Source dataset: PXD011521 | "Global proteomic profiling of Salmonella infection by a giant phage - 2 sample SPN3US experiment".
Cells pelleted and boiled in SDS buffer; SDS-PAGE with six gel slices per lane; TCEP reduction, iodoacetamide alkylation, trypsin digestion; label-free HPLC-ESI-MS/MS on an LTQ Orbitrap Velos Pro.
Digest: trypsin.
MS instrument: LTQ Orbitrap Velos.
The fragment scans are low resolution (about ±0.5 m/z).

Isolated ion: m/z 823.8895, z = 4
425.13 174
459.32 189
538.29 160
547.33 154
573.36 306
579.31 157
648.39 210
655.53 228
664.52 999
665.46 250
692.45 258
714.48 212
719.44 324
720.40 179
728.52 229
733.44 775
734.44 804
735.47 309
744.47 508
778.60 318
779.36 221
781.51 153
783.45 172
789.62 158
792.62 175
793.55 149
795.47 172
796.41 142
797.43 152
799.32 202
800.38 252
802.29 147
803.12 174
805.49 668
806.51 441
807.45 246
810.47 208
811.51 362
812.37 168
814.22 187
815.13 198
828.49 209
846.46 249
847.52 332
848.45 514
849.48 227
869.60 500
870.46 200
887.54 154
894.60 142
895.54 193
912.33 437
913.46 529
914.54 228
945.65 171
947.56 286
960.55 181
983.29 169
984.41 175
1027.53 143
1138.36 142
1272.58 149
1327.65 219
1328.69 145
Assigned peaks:
- y13++, 664.52
- y8, 848.45
- y14++, 744.47
- y16++, 869.60
- b8-NH3, 811.51
- y7, 719.44
- b15++, 778.60
- b5, 573.36
- y9 or y18++, 947.56
- y8 isotope, 849.48
- y13, 1327.65
- y6, 648.39
- b8, 828.49
- b8-H2O, 810.47
- b4, 459.32
- y7 isotope, 720.40
- b8-NH3 isotope, 812.37
- y5, 547.33
- y13 isotope, 1328.69
- y19++, 1027.53
- b17-H2O++, 894.60
- b21++, 1138.36
Top hit: VFVINPGTPNAEC(+57.02)GVSYC(+57.02)PPDAVEATDTALK (confidence 90%)
Modified residues: carbamidomethylation on C13 and carbamidomethylation on C18 | Formula: C143H222N36O49S2 | Precursor error: -4.2 ppm | Share of listed intensity explained: 38% | Cleavages seen: 12 of 30 | Residues whose order the peaks leave open: V1-I4, P6-T8, P9-E12, C13-V15, S16-Y17, P19-D21, A22-V23, D27-K31